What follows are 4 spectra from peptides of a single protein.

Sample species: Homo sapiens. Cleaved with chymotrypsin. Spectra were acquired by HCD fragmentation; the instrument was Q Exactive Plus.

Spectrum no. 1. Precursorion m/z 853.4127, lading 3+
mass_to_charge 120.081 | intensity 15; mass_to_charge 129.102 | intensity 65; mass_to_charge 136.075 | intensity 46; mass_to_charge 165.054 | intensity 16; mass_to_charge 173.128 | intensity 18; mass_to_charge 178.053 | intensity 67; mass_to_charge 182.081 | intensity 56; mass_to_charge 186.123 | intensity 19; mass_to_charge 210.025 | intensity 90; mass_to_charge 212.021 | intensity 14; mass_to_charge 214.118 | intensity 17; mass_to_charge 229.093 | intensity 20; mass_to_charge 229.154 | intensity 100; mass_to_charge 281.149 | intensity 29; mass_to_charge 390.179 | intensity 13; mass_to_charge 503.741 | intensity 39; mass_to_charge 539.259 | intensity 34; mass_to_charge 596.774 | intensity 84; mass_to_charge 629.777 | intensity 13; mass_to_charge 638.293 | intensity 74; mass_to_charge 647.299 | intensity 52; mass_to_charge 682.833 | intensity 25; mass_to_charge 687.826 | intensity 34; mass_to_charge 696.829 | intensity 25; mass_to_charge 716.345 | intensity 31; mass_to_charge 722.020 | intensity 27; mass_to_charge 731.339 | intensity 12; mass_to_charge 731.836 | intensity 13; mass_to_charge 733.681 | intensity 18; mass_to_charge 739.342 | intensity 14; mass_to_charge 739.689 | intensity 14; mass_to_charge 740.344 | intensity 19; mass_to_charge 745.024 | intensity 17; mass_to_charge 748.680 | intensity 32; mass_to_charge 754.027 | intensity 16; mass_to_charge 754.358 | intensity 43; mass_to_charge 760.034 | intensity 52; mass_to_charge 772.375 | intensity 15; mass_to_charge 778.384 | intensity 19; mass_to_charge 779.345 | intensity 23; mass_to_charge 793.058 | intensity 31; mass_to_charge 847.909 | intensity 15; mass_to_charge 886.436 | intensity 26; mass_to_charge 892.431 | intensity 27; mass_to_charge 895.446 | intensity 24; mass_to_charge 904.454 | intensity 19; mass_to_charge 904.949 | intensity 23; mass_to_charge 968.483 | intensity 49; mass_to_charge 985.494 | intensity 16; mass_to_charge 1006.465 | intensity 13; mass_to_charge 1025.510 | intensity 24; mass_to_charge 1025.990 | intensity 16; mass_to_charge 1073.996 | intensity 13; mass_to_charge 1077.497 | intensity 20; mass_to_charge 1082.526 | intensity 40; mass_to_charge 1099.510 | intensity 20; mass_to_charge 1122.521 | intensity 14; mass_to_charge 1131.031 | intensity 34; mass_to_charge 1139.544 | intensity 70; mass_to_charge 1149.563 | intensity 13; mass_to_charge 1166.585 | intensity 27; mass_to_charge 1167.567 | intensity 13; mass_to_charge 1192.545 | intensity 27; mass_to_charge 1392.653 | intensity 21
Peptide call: (-17.03)-QIKEC(+57.02)HLNADTVSSKLQNNNVY [99%]
Peak annotations:
m/z 136.075: imm(Y)
m/z 182.081: y1
m/z 186.123: NV-CO internal
m/z 214.118: NV internal
m/z 229.093: NN internal
m/z 281.149: y2
m/z 390.179: b6^2
m/z 503.741: b8^2
m/z 539.259: b9^2
m/z 596.774: b10^2
m/z 638.293: b11-H2O^2
m/z 647.299: b11^2
m/z 687.826: b12-H2O^2
m/z 696.829: b12^2
m/z 731.339: b13-H2O^2
m/z 731.836: b13-NH3^2
m/z 740.344: b13^2
m/z 779.345: b6
m/z 847.909: b15^2
m/z 892.431: b7
m/z 895.446: b16-H2O^2
m/z 904.454: b16^2
m/z 904.949: b16^2 isotope
m/z 968.483: b17^2
m/z 1006.465: b8
m/z 1025.510: b18^2
m/z 1082.526: b19^2
m/z 1131.031: b20-NH3^2
m/z 1139.544: b20^2
m/z 1149.563: y10-NH3
m/z 1166.585: y10
m/z 1167.567: y20^2
m/z 1192.545: b10
m/z 1392.653: b12

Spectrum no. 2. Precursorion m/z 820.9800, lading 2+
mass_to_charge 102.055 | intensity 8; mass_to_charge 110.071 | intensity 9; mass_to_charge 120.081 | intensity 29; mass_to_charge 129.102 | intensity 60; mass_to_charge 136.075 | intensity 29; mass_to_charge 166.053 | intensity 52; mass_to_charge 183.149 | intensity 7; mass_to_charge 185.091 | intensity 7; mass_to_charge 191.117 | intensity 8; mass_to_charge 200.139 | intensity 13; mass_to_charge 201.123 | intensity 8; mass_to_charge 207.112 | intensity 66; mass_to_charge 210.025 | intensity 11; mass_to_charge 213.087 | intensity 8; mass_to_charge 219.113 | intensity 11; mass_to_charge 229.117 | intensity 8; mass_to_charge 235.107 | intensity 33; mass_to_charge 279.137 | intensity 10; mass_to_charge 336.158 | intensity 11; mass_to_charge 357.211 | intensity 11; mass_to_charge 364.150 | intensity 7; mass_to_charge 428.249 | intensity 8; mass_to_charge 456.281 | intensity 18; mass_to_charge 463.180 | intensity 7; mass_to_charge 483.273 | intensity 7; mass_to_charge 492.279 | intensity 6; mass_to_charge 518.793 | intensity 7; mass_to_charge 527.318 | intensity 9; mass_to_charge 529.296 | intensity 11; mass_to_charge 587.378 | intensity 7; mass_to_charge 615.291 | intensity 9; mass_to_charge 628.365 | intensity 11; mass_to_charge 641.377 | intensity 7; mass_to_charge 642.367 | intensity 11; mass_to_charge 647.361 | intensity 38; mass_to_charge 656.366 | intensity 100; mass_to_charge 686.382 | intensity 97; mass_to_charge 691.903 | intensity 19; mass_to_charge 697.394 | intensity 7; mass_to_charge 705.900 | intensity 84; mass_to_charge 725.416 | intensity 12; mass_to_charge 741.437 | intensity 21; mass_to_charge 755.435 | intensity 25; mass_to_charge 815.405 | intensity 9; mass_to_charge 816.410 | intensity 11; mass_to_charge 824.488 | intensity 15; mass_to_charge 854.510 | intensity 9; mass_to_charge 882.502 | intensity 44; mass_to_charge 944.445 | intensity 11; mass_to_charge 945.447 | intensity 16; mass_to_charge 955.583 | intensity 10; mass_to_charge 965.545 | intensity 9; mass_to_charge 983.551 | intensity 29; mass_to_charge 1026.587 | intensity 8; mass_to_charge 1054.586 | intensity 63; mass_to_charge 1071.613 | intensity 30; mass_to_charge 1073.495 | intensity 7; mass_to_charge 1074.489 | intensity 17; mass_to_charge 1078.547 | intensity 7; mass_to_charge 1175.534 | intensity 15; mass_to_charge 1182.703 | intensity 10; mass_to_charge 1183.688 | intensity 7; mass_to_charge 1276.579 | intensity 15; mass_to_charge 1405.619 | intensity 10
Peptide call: RLLSTDPVTAKEVVL [99%]
Peak annotations:
m/z 102.055: imm(E)
m/z 185.091: DP-CO internal
m/z 200.139: AK internal
m/z 201.123: LS internal
m/z 213.087: DP internal
m/z 229.117: EV internal
m/z 357.211: KEV internal
m/z 428.249: AKEV internal
m/z 456.281: KEVV internal
m/z 483.273: b9-H2O^2
m/z 492.279: b9^2
m/z 518.793: b10-H2O^2
m/z 587.378: y5
m/z 647.361: b12-H2O^2
m/z 656.366: b12^2
m/z 686.382: b6
m/z 705.900: b13^2
m/z 755.435: b14^2
m/z 854.510: a8
m/z 882.502: b8
m/z 955.583: y9
m/z 965.545: b9-H2O
m/z 983.551: b9
m/z 1026.587: a10
m/z 1054.586: b10

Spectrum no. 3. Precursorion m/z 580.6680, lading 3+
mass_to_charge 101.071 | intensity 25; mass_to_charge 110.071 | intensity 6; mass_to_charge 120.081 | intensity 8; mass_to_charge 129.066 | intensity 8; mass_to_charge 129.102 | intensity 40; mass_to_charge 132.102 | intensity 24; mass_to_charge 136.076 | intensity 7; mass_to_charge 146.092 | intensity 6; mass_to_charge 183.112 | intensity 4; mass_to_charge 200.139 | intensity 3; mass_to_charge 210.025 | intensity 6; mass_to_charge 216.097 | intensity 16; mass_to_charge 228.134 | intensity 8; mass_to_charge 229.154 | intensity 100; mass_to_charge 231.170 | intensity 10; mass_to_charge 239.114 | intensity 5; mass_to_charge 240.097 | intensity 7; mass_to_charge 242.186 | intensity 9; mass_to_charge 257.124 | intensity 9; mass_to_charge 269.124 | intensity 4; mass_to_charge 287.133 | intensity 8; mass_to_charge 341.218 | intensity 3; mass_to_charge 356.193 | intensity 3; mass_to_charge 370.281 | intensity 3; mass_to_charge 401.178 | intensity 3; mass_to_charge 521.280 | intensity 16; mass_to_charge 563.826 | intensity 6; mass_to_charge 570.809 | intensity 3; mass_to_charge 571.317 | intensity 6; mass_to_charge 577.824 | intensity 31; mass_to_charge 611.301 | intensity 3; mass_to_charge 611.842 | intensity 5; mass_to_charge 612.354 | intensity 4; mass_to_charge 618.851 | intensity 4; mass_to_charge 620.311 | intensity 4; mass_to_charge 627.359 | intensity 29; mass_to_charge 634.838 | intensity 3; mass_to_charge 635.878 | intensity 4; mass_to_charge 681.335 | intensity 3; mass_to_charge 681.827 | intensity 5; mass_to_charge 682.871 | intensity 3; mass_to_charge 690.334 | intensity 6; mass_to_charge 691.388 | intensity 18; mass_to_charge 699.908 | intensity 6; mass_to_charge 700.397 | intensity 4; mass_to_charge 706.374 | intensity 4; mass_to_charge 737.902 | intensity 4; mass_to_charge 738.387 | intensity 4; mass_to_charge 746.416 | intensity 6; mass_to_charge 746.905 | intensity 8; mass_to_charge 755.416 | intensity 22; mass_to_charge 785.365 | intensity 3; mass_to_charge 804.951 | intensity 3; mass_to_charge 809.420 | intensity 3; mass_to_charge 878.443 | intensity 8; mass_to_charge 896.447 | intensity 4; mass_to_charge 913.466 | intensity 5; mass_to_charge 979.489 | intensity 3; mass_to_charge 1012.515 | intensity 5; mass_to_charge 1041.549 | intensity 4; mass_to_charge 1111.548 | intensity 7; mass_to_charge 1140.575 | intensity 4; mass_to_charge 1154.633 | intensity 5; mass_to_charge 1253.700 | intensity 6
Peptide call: LKKPSETQELVQQVL [99%]
Peak annotations:
m/z 101.071: imm(Q)
m/z 132.102: y1
m/z 231.170: y2
m/z 242.186: b2
m/z 341.218: y3-H2O
m/z 356.193: VQQ internal
m/z 370.281: b3
m/z 521.280: b9^2
m/z 577.824: b10^2
m/z 627.359: b11^2
m/z 682.871: b12-NH3^2
m/z 691.388: b12^2
m/z 746.416: b13-H2O^2
m/z 746.905: b13-NH3^2
m/z 755.416: b13^2
m/z 804.951: b14^2
m/z 1041.549: b9
m/z 1154.633: b10
m/z 1253.700: b11

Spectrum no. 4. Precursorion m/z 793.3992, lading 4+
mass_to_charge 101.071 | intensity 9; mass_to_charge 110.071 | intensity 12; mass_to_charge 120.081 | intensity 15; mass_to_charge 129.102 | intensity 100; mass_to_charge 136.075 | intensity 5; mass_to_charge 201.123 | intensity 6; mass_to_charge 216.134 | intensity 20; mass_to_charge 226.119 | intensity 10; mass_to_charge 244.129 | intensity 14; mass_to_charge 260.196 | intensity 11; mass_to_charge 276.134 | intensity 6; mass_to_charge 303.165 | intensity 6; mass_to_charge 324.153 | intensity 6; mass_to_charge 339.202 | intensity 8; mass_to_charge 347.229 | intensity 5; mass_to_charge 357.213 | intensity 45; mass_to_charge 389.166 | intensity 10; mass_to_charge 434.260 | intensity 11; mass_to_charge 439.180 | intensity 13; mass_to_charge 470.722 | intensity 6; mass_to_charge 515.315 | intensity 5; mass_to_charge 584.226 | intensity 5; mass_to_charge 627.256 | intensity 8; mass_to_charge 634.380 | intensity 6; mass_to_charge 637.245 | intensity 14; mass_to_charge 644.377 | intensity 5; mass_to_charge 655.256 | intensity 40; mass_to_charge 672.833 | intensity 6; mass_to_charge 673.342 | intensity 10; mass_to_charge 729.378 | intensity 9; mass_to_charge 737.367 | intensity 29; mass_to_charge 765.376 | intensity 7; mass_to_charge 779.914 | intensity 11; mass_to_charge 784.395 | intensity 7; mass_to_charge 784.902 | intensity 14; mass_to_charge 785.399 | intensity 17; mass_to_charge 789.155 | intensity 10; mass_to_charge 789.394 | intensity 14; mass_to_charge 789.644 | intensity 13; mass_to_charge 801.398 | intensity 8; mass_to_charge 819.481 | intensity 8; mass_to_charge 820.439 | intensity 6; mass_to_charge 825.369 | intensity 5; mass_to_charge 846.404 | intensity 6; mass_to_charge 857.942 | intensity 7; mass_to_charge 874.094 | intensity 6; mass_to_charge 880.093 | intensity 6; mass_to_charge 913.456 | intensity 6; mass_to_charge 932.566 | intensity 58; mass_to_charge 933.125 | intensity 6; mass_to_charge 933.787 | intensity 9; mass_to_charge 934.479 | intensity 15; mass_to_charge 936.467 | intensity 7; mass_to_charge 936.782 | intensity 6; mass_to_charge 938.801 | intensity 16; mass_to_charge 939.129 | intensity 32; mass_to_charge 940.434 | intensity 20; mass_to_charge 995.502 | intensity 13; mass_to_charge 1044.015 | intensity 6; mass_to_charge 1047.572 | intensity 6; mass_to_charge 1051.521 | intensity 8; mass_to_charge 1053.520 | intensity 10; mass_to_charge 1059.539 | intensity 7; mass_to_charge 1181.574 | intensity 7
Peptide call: KDIPNENELQFQIKEC(+57.02)HLNADTVSSKL [99%]
Peak annotations:
m/z 101.071: imm(Q)
m/z 110.071: imm(H)
m/z 120.081: imm(F)
m/z 201.123: TV internal
m/z 216.134: a2
m/z 226.119: b2-H2O
m/z 244.129: b2
m/z 260.196: y2
m/z 276.134: QF internal
m/z 303.165: SSK internal
m/z 339.202: b3-H2O
m/z 347.229: y3
m/z 357.213: b3
m/z 434.260: y4
m/z 470.722: b8^2
m/z 515.315: y5-H2O
m/z 634.380: y6
m/z 672.833: y12^2
m/z 784.395: b19^3
m/z 785.399: b13^2
m/z 789.155: p-NH3^4
m/z 801.398: y14^2
m/z 820.439: y8
m/z 846.404: b21^3
m/z 857.942: y15^2
m/z 880.093: b22^3
m/z 913.456: y16-NH3^2
m/z 934.479: y9
m/z 938.801: y24^3
m/z 939.129: y24^3 isotope
m/z 940.434: b8
m/z 995.502: y17^2
m/z 1047.572: y10
m/z 1053.520: b9
m/z 1059.539: y18^2
m/z 1181.574: b10

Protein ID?
AP-2 complex subunit beta (AP2B1, P63010).

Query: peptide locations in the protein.
LKKPSETQELVQQVL (493-507), RLLSTDPVTAKEVVL (528-542), KDIPNENELQFQIKECHLNADTVSSKL (842-868), QIKECHLNADTVSSKLQNNNVY (853-874).

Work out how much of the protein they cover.
7% of the protein: 63 of 937 residues.